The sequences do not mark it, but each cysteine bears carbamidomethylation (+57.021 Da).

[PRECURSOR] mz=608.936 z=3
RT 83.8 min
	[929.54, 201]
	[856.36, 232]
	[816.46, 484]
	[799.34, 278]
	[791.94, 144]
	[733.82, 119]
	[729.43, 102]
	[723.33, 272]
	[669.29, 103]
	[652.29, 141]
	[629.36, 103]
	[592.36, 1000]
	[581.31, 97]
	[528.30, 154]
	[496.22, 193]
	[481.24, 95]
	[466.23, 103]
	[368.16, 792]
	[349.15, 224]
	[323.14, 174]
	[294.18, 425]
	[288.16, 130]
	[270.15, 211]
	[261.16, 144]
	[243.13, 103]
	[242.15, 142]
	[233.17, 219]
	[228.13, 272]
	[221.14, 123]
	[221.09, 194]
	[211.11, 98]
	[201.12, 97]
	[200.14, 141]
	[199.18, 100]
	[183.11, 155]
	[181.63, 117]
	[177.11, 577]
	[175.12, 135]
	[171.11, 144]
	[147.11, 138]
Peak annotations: 147.11 is y1 +K, 294.18 is y2 +F, 466.23 is y4 +GD, 652.29 is y6 +AD, 723.33 is y7 +A, 733.82 is y13++, 799.34 is y14++ +M, 856.36 is y15++ +N, 228.13 is b2 +LN, 211.11 is b2-NH3, 200.14 is a2
Rank 1: LNMEAINYMAADGDFK with a sodium ion in place of a proton (+21.982 Da) (unlocalised) 90%
From protein: Galectin-1 (LGALS1, P48538)

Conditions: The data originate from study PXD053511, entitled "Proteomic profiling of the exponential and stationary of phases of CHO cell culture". The sample was taken from Cricetulus griseus. Proteins were subjected to digestion with trypsin. Spectra were recorded on Orbitrap Eclipse using HCD fragmentation.